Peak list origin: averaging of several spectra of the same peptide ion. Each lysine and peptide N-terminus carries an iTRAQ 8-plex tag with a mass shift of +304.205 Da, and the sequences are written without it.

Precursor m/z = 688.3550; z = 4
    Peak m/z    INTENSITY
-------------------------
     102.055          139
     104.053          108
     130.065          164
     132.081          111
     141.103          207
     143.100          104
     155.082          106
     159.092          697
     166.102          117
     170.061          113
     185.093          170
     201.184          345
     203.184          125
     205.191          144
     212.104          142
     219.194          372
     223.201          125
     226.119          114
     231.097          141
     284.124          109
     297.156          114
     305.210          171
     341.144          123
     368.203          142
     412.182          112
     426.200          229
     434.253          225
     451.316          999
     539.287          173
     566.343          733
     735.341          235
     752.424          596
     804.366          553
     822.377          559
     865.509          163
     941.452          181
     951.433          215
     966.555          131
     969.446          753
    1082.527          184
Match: EGDESFLAGATEATTTLWDK
P(correct): 0.99
Mods: only the fixed ones; Calculated mass: 2749.3908 Da; Source protein: Formate acetyltransferase 1 (pflB, P09373); Protein positions: 38-57; Order not shown by the fragments: G2-E4, A8-T15
Marked peaks: [(451.316, "y1"), (566.343, "y2"), (752.424, "y3"), (865.509, "y4"), (966.555, "y5"), (434.253, "b1"), (735.341, "b4"), (822.377, "b5"), (969.446, "b6"), (1082.527, "b7"), (368.203, "y3-NH3 2+"), (804.366, "b5-H2O"), (951.433, "b6-H2O"), (941.452, "a6"), (231.097, "int(TE)"), (102.055, "E immonium"), (159.092, "W immonium"), (305.210, "intact tag")]

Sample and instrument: Sample organism: Escherichia coli. Fragmented using HCD.